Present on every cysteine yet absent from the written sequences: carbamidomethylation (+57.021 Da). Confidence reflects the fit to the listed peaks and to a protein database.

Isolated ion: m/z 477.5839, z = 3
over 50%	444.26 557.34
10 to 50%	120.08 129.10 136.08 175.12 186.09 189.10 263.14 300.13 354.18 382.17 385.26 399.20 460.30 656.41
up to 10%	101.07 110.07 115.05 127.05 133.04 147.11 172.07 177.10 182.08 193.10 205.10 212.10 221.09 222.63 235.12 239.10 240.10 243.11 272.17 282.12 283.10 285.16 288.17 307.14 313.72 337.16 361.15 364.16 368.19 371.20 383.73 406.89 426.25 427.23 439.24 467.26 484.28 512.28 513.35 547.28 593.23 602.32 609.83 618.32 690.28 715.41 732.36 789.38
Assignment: DPHENPDIKPIR
Certainty: fairly confident
Alternative assignments: n/a
Elemental formula: C62H99N19O20; Calculated mass: 1429.7314 Da; Precursor error: -1.1 ppm; Backbone bonds with an ion: 9 of 11; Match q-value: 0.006; Precursor neutral mass: 1429.730 Da; Stretches of unproven order: H3-E4, P10-I11
What each peak is: 385.26 = y3 | 175.12 = y1 | 110.07 = imm H | 240.10 = b4(2+) | 593.23 = b5 | 439.24 = y11(3+) | 690.28 = b6 | 313.72 = y5(2+) | 513.35 = y4 | 406.89 = y10(3+) | 609.83 = y10(2+)
Probably mixed in: GGGQVIPTAR (2+, m/z 478.27): 115.05 = b2 | 172.07 = b3 | 300.13 = b4 | 399.20 = b5 | 444.26 = y4 | 512.28 = b6 | 557.34 = y5 | 656.41 = y6

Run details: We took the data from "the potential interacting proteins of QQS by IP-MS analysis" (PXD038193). Species sampled: Arabidopsis thaliana. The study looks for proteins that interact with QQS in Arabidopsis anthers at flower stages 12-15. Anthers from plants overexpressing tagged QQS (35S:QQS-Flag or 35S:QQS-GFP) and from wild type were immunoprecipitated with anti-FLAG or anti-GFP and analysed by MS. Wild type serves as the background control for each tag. The sample: material: anthers; time: flower stage 12-15; genotype: QQS overexpression (35S:QQS-GFP); extract: anti-GFP immunoprecipitation. The digesting enzyme was trypsin. Tandem mass spectra were obtained on LTQ by means of HCD fragmentation.